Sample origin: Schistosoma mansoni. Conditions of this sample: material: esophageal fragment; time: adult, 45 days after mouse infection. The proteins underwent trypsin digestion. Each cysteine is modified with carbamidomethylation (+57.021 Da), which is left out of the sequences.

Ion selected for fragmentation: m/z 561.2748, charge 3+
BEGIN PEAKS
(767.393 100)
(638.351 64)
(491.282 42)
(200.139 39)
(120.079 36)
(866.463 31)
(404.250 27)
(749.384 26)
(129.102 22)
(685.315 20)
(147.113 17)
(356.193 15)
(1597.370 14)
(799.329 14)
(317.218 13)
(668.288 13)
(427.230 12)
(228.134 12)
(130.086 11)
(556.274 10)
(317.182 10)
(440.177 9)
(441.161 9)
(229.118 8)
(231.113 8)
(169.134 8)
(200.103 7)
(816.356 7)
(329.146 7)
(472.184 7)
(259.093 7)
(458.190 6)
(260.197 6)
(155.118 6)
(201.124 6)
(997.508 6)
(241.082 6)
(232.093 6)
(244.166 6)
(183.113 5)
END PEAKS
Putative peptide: NIQAEEMVEFSSGLK
Certainty: 99%
Elemental formula: C72H116N18O26S; Monoisotopic mass: 1680.8029 Da; Explained intensity: 88%; Backbone bonds with an ion: 13 of 14; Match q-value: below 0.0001; Protein: ATP synthase subunit alpha (G4VLJ0); Protein positions: 81-95
Peak identities: 120.08 is F immonium; 129.10 is y1-18; 130.09 is y1-17; 147.11 is y1; 200.10 is QA internal; 200.14 is a2; 201.12 is VE-28 internal; 228.13 is b2; 229.12 is VE internal; 232.09 is SSG internal; 241.08 is EE-18 internal; 259.09 is EE internal; 260.20 is y2; 317.22 is y3; 329.15 is QAE internal; 356.19 is b3; 404.25 is y4; 427.23 is b4; 458.19 is QAEE internal; 491.28 is y5; 556.27 is b5; 638.35 is y6; 668.29 is b6-17; 685.32 is b6; 749.38 is y7-18; 767.39 is y7; 799.33 is b7-17; 816.36 is b7; 866.46 is y8; 997.51 is y9